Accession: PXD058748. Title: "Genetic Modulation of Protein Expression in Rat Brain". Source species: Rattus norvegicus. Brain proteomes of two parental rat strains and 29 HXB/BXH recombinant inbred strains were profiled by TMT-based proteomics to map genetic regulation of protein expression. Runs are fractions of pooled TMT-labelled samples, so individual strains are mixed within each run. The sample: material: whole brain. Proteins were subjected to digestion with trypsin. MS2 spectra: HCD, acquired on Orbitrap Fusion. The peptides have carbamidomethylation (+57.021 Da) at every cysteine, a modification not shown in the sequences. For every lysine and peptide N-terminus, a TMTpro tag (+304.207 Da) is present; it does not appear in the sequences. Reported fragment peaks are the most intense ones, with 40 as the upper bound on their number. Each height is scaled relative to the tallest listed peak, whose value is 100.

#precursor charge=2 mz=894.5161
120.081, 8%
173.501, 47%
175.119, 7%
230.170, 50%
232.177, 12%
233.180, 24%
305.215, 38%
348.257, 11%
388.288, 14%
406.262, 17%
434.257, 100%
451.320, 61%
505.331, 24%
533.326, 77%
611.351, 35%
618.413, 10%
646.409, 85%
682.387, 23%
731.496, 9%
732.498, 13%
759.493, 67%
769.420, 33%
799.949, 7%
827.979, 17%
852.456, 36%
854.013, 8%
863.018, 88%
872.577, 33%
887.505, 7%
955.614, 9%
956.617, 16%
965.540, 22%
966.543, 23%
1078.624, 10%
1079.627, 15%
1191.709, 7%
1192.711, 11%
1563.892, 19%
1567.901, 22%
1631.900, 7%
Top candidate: EVLLLM(+15.99)SACK
How sure: 0.99
Bond coverage: 9 of 9 | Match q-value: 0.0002 | Protein match: Synaptoporin (Synpr, P22831) | Residues: 150-159 | Species: Rattus norvegicus
Assignments:
m/z 305.215: whole tag
m/z 406.262: a1
m/z 434.257: b1
m/z 451.320: y1
m/z 505.331: a2
m/z 533.326: b2
m/z 611.351: y2
m/z 618.413: a3
m/z 646.409: b3
m/z 682.387: y3
m/z 731.496: a4
m/z 759.493: b4
m/z 769.420: y4
m/z 852.456: y5-CH4SO
m/z 872.577: b5
m/z 955.614: b6-CH4SO
m/z 965.540: y6-CH4SO
m/z 966.543: y6-CH4SO 13C
m/z 1078.624: y7-CH4SO
m/z 1191.709: y8-CH4SO